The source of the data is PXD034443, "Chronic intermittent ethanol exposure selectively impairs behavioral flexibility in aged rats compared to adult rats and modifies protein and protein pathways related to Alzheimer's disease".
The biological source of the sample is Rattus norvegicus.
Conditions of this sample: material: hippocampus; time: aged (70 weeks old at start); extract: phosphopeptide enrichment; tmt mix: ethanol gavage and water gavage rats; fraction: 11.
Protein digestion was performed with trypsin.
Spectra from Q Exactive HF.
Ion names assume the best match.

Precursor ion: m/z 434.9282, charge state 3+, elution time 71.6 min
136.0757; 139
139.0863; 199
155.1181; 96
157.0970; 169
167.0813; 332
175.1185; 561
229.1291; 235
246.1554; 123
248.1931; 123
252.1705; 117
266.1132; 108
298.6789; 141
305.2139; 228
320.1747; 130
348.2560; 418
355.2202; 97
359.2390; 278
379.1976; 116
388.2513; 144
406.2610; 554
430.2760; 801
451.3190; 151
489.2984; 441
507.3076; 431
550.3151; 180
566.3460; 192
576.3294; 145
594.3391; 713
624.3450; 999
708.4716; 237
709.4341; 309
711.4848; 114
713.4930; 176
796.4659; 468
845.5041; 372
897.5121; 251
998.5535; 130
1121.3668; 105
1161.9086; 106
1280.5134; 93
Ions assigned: S[Dehydrated]P-CO internal (139.0863) | S[Dehydrated]P internal (167.0813) | y1 (175.1185) | y2-NH3 (229.1291) | y2 (246.1554) | y6++ (298.6789) | tag ion (305.2139) | y7++ (355.2202) | y3 (359.2390) | b1 (406.2610) | y4 (430.2760) | b2-H2O (489.2984) | b2 (507.3076) | a3 (566.3460) | b3-H2O (576.3294) | b3 (594.3391) | y7 (709.4341) | y8 (796.4659) | y9 (897.5121)
Likeliest peptide: [TMTpro]-TTSIS[Dehydrated]PALAR
Confidence in the match: 85%
Runners-up: anything else, 15%
PTMs: a TMTpro tag on the N-terminus and dehydration on S5
Formula: C51[13C]7H100N14[15N]2O17
Calculated mass: 1301.7628 Da
Precursor error: -0.0 ppm
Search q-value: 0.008
Protein: non-specific serine/threonine protein kinase (Tnik, A0A0G2K490)
Protein's organism: Rattus norvegicus
Observed mass: 1301.763 Da
Order taken from the database: S5-P6